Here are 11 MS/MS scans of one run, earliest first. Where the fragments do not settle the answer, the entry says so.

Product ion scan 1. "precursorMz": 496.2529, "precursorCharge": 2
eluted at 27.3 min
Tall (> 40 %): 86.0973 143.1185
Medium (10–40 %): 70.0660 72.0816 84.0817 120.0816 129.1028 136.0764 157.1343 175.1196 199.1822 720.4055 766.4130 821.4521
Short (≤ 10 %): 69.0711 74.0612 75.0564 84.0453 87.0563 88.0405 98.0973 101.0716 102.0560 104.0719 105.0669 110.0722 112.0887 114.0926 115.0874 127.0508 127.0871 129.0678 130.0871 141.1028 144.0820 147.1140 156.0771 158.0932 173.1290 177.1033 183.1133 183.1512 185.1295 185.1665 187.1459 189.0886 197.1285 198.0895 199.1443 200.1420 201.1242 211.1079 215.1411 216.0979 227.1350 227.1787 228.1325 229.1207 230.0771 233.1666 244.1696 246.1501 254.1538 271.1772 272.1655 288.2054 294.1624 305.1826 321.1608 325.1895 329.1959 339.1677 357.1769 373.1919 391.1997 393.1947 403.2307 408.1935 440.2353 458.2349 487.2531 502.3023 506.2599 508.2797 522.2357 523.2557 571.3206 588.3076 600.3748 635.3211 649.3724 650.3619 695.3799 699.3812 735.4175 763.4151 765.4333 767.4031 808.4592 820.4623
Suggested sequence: (+27.99)-ISQLEM(+15.99)AR
Estimated confidence: 55%
Fragment ions: 84.0453 (imm(E-H2O)) | 86.0973 (imm(L/I)) | 101.0716 (imm(Q)) | 102.0560 (imm(E)) | 112.0887 (imm(R-NH3)) | 114.0926 (a1) | 158.0932 (y1-NH3) | 175.1196 (y1) | 201.1242 (a2) | 211.1079 (b2-H2O) | 229.1207 (b2) | 329.1959 (y3-CH4SO) | 339.1677 (b3-H2O) | 357.1769 (b3) | 373.1919 (y6-H2O++) | 393.1947 (y3) | 458.2349 (y4-CH4SO) | 522.2357 (y4) | 571.3206 (y5-CH4SO) | 635.3211 (y5) | 699.3812 (y6-CH4SO)

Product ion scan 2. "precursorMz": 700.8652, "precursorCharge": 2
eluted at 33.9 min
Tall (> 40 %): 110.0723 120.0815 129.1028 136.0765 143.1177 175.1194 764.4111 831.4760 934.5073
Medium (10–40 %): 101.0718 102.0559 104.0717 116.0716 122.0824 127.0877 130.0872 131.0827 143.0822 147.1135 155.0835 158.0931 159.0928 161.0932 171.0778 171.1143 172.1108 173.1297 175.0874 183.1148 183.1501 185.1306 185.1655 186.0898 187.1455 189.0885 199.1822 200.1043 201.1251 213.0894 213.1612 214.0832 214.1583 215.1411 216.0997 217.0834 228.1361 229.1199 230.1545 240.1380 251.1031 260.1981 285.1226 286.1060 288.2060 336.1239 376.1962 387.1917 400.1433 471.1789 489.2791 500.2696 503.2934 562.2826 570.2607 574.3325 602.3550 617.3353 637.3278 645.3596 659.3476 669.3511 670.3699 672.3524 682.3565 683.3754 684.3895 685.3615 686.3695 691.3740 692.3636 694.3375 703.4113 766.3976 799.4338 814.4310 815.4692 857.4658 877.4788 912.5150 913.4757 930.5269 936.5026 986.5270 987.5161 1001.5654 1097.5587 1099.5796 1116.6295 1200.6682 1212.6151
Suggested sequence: (+27.99)-AGGADAVQTVTGGLR
Estimated confidence: 90%
Modifications: formylation on the N-terminus
Molecular formula: C57H97N19O22
Theoretical neutral mass: 1399.7056 Da
Source protein: EH domain-containing protein 4 (EHD4, Q9H223)
Location: 15-29
Taxon: Homo sapiens
Fragment ions: 101.0718 (imm(Q)) | 158.0931 (y1-NH3) | 175.1194 (y1) | 186.0898 (a3) | 214.0832 (b3) | 216.0997 (internal TGG) | 228.1361 (internal GGL) | 285.1226 (b4) | 288.2060 (y2) | 400.1433 (b5) | 471.1789 (b6) | 503.2934 (y5) | 570.2607 (b7) | 602.3550 (y6) | 686.3695 (y7-NH3) | 703.4113 (y7) | 814.4310 (y8-NH3) | 831.4760 (y8) | 912.5150 (y9-H2O) | 930.5269 (y9) | 1001.5654 (y10) | 1099.5796 (y11-NH3)

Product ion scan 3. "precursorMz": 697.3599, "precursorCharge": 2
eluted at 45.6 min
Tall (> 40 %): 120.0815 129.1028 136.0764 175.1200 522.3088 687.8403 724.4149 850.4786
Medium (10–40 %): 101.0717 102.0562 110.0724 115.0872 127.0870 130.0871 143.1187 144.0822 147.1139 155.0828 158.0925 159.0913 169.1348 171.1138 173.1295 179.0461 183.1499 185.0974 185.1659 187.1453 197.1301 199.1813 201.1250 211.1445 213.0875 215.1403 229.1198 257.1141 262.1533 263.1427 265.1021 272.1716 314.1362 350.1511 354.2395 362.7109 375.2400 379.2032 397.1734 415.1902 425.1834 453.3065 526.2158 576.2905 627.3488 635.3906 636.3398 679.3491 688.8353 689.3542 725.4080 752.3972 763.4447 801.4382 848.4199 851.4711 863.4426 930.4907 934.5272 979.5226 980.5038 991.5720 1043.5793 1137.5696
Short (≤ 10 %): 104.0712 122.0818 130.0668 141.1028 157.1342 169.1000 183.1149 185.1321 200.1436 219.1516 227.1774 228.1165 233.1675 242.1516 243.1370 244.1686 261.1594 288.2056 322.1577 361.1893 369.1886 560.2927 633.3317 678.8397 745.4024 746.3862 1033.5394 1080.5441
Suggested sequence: (+27.99)-DLGTESQIFISR
Estimated confidence: 85%
Modifications: formylation on the N-terminus
Molecular formula: C60H96N16O22
Theoretical neutral mass: 1392.6885 Da
Source protein: Rab GDP dissociation inhibitor beta (GDI2, P50395)
Location: 391-402
Taxon: Homo sapiens
Fragment ions: 101.0717 (imm(Q)) | 102.0562 (imm(E)) | 120.0815 (imm(F)) | 158.0925 (y1-NH3) | 175.1200 (y1) | 229.1198 (a2) | 257.1141 (b2) | 262.1533 (y2) | 314.1362 (b3) | 375.2400 (y3) | 397.1734 (b4-H2O) | 415.1902 (b4) | 522.3088 (y4) | 526.2158 (b5-H2O) | 560.2927 (y10-H2O++) | 635.3906 (y5) | 688.8353 (parent-NH3++) | 763.4447 (y6) | 850.4786 (y7) | 979.5226 (y8) | 1137.5696 (y10)

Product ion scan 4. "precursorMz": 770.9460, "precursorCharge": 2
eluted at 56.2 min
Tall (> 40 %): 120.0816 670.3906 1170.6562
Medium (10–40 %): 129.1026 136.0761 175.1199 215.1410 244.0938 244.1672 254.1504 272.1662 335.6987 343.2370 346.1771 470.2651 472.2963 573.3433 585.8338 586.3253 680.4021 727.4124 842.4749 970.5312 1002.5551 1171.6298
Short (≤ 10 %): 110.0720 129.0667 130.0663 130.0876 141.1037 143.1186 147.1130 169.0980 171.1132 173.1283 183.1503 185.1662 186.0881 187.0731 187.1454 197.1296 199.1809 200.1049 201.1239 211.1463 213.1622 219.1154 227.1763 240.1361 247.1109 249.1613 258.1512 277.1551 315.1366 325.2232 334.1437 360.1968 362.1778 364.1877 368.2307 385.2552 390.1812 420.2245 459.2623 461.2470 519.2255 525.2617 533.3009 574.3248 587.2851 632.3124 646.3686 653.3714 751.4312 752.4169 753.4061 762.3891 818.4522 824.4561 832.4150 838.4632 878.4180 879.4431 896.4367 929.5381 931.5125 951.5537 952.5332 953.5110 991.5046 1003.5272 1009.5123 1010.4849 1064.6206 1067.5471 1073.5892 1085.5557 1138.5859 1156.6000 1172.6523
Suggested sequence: LTGVPAALD(+57.02)LITSGR
Estimated confidence: 70%
Fragment ions: 175.1199 (y1) | 187.1454 (a2) | 197.1296 (b2-H2O) | 215.1410 (b2) | 240.1361 (internal PAA) | 244.1672 (a3) | 254.1504 (b3-H2O) | 272.1662 (b3) | 420.2245 (y4) | 470.2651 (internal ALD(+57.02)L) | 533.3009 (y5) | 585.8338 (y11++) | 818.4522 (y7) | 931.5125 (y8) | 1002.5551 (y9) | 1073.5892 (y10) | 1170.6562 (y11)

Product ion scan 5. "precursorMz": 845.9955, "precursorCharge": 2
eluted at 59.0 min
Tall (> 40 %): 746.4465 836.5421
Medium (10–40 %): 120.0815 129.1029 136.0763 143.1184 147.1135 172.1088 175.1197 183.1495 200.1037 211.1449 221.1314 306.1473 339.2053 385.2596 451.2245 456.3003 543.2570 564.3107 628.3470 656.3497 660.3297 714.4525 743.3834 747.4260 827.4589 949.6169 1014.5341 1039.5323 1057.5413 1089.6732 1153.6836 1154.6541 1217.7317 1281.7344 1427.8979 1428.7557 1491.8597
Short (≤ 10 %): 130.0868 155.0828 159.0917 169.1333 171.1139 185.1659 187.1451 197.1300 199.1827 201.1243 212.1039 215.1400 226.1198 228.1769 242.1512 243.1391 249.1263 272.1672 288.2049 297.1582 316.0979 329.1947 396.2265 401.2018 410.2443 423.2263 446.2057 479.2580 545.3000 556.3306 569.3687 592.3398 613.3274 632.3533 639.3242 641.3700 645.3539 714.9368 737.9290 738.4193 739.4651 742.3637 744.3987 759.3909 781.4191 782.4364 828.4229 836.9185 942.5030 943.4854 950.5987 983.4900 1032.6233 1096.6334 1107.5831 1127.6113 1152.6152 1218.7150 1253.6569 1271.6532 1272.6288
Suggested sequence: (+57.02)-AAPLQGM(+15.99)LPGLLAPLR
Estimated confidence: 70%
Fragment ions: 172.1088 (a2) | 175.1197 (y1) | 200.1037 (b2) | 288.2049 (y2) | 297.1582 (b3) | 339.2053 (internal PLQ) | 385.2596 (y3) | 396.2265 (internal PLQG) | 410.2443 (b4) | 456.3003 (y4) | 569.3687 (y5) | 641.3700 (y12++) | 656.3497 (internal PLQGM(+15.99)L) | 737.9290 (y14-NH3++) | 742.3637 (b7) | 746.4465 (y14++) | 836.5421 (y8) | 949.6169 (y9) | 1096.6334 (y10) | 1153.6836 (y11) | 1281.7344 (y12) | 1491.8597 (y14)

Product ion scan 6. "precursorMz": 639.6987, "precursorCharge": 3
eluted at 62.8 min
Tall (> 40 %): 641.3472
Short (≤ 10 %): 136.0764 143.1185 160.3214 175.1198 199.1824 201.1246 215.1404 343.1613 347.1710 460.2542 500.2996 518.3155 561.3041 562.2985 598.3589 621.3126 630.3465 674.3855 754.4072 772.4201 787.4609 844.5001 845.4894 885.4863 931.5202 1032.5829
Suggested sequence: AGK(+14.02)DLVSSLTSGLLTIGDR
Estimated confidence: 70%
Alternative assignments: AGKD(+14.02)LVSSLTSGLLTIGDR 15%
Too few site-determining ions to place the modification firmly.
Source protein: ATP-citrate synthase (ACLY, P53396)
Location: 916-934
Taxon: Homo sapiens
Fragment ions (first sequence): 175.1198 (y1) | 347.1710 (y3) | 460.2542 (y4) | 561.3041 (y5) | 598.3589 (b6) | 674.3855 (y6) | 754.4072 (b8-H2O) | 772.4201 (b8) | 787.4609 (y7) | 844.5001 (y8) | 931.5202 (y9) | 1032.5829 (y10)

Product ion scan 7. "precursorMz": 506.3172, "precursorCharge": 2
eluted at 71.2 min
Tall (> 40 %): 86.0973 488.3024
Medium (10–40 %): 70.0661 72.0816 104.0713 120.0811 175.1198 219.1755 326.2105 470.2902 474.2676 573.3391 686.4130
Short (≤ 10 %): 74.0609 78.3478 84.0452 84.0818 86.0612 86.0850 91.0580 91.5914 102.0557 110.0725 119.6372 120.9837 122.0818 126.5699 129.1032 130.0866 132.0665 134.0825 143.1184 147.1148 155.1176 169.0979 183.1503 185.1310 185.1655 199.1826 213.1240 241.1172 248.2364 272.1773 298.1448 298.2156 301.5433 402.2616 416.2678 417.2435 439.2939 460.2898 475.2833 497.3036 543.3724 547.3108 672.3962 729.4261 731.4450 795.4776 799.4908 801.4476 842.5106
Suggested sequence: (+27.99)-ALILVGLER
Estimated confidence: 90%
Modifications: formylation on the N-terminus
Molecular formula: C46H82N12O13
Theoretical neutral mass: 1010.6124 Da
Source protein: Collagen alpha-3(VI) chain (COL6A3, P12111)
Location: 1976-1984
Taxon: Homo sapiens
Fragment ions: 72.0816 (imm(V)) | 84.0452 (imm(E-H2O)) | 86.0973 (imm(L/I)) | 102.0557 (imm(E)) | 175.1198 (y1) | 185.1310 (a2) | 213.1240 (b2) | 298.2156 (a3) | 326.2105 (b3) | 417.2435 (y3) | 439.2939 (b4) | 474.2676 (y4) | 497.3036 (parent-H2O++) | 573.3391 (y5) | 686.4130 (y6) | 799.4908 (y7)

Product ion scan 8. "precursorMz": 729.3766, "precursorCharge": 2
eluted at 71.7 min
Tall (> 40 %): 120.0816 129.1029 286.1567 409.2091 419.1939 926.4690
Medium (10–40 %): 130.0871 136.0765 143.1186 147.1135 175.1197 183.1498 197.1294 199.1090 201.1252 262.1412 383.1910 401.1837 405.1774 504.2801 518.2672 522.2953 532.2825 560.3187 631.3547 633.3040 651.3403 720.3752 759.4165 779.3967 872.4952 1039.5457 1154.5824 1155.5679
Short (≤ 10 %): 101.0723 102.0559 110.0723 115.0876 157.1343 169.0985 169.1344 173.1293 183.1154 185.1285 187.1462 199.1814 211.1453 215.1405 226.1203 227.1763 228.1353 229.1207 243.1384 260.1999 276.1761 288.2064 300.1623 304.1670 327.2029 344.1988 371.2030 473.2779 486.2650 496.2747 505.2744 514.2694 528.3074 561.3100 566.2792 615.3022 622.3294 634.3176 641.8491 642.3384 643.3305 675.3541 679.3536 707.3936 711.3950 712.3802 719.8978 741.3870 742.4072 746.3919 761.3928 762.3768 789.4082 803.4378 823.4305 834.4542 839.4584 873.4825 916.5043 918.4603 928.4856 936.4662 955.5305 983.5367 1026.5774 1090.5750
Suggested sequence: (+27.99)-FKDIFQEIFDK
Estimated confidence: 85%
Alternative assignments: FK(+27.99)DIFQEIFDK 5%
Too few site-determining ions to place the modification firmly.
Modifications: formylation on the N-terminus
Molecular formula: C70H100N14O20
Theoretical neutral mass: 1456.7238 Da
Source protein: Isocitrate dehydrogenase [NADP], mitochondrial (IDH2, P48735)
Location: 262-272
Taxon: Homo sapiens
Fragment ions (first sequence): 101.0723 (imm(Q)) | 102.0559 (imm(E)) | 120.0816 (imm(F)) | 129.1029 (y1-H2O) | 130.0871 (y1-NH3) | 147.1135 (y1) | 201.1252 (internal DI-CO) | 229.1207 (internal DI) | 262.1412 (y2) | 276.1761 (a2) | 286.1567 (b2-H2O) | 304.1670 (b2) | 401.1837 (b3-H2O) | 405.1774 (internal FQE) | 409.2091 (y3) | 419.1939 (b3) | 504.2801 (y4-H2O) | 505.2744 (y4-NH3) | 514.2694 (b4-H2O) | 518.2672 (internal IFQE) | 522.2953 (y4) | 532.2825 (b4) | 634.3176 (y5-NH3) | 641.8491 (y10++) | 651.3403 (y5) | 679.3536 (b5) | 720.3752 (parent-H2O++) | 761.3928 (y6-H2O) | 762.3768 (y6-NH3) | 779.3967 (y6) | 789.4082 (b6-H2O) | 926.4690 (y7) | 936.4662 (b7) | 1039.5457 (y8) | 1154.5824 (y9)

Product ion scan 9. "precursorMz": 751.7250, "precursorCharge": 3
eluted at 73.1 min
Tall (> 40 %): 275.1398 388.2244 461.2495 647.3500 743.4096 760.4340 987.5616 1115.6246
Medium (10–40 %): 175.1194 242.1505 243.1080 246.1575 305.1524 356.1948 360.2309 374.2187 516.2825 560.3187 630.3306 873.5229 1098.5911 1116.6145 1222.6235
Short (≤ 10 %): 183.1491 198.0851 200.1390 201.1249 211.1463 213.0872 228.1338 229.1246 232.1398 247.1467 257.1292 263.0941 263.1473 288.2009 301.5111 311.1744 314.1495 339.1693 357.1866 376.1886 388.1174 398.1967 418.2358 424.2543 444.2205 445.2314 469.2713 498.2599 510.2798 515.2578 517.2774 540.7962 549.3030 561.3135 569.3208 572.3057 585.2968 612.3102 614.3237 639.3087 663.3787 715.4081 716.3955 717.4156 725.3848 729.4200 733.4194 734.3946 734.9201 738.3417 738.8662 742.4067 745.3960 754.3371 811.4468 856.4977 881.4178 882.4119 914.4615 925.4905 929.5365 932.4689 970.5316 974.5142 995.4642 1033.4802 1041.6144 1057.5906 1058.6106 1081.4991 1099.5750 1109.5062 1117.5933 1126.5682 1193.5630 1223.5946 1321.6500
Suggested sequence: (+27.99)-IYLTADNLVLNLQDESFTR
Estimated confidence: 40%
Fragment ions: 175.1194 (y1) | 305.1524 (b2) | 418.2358 (b3) | 572.3057 (b5-H2O) | 639.3087 (y5) | 754.3371 (y6) | 882.4119 (y7) | 914.4615 (b8-H2O) | 932.4689 (b8) | 995.4642 (y8) | 1109.5062 (y9) | 1222.6235 (y10) | 1321.6500 (y11)

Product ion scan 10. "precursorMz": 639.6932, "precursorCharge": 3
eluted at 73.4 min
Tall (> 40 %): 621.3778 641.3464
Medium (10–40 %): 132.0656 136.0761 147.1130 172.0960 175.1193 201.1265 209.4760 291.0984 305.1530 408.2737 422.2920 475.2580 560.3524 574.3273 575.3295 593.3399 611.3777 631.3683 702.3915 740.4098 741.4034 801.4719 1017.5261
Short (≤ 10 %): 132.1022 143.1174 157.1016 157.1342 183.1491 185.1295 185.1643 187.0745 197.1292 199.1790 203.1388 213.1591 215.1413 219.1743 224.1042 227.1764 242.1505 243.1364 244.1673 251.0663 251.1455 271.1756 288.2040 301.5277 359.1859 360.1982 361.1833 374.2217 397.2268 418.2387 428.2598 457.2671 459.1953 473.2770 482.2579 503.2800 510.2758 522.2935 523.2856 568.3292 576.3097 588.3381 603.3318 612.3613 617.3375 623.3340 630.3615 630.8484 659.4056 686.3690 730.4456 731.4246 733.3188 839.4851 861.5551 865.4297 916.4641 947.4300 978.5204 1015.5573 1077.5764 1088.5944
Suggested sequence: (+27.99)-LYIGLAGLATDVQTVAQR
Estimated confidence: 90%
Modifications: formylation on the N-terminus
Molecular formula: C85H141N23O27
Theoretical neutral mass: 1916.0367 Da
Source protein: Proteasome subunit beta type-3 (PSMB3, P49720)
Location: 49-66
Taxon: Homo sapiens
Fragment ions: 136.0761 (imm(Y)) | 175.1193 (y1) | 242.1505 (internal GLA) | 305.1530 (b2) | 374.2217 (y3) | 418.2387 (b3) | 473.2770 (y4) | 475.2580 (b4) | 574.3273 (y5) | 588.3381 (b5) | 702.3915 (y6) | 741.4034 (y15-H2O++) | 801.4719 (y7) | 1017.5261 (y9)

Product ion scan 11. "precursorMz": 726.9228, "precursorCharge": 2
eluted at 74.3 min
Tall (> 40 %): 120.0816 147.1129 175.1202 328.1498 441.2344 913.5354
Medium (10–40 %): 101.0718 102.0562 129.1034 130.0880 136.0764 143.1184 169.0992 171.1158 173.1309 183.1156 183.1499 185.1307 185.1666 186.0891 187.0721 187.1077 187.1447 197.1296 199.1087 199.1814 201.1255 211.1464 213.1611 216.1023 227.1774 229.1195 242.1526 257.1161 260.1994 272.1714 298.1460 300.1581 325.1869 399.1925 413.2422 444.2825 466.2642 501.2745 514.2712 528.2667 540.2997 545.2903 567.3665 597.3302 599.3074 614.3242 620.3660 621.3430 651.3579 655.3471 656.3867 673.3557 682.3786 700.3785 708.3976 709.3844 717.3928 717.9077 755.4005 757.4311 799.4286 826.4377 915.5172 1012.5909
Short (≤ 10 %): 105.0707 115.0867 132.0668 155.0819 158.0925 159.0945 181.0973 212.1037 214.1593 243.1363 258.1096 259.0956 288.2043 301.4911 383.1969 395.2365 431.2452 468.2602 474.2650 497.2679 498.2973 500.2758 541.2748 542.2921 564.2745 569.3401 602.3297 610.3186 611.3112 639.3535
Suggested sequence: (+27.99)-IGELVGVLVNHFK
Estimated confidence: 90%
Modifications: formylation on the N-terminus
Molecular formula: C68H109N17O18
Theoretical neutral mass: 1451.8137 Da
Source protein: Unconventional myosin-Id (MYO1D, O94832)
Location: 942-954
Taxon: Homo sapiens
Fragment ions: 102.0562 (imm(E)) | 120.0816 (imm(F)) | 129.1034 (y1-H2O) | 130.0880 (y1-NH3) | 147.1129 (y1) | 171.1158 (a2) | 181.0973 (b2-H2O) | 199.1087 (b2) | 300.1581 (a3) | 328.1498 (b3) | 413.2422 (a4) | 431.2452 (y3) | 441.2344 (b4) | 528.2667 (y4-NH3) | 540.2997 (b5) | 545.2903 (y4) | 597.3302 (b6) | 656.3867 (y12++) | 717.9077 (parent-H2O++) | 757.4311 (y6) | 913.5354 (y8) | 1012.5909 (y9)

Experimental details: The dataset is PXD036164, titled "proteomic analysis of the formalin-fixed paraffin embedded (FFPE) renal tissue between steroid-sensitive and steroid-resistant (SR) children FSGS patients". This one is from Homo sapiens. Recorded for this sample: material: kidney biopsy, formalin-fixed paraffin-embedded; clinical group: focal segmental glomerulosclerosis (children). Proteins were digested with trypsin. Run on Q Exactive HF, fragmented with HCD.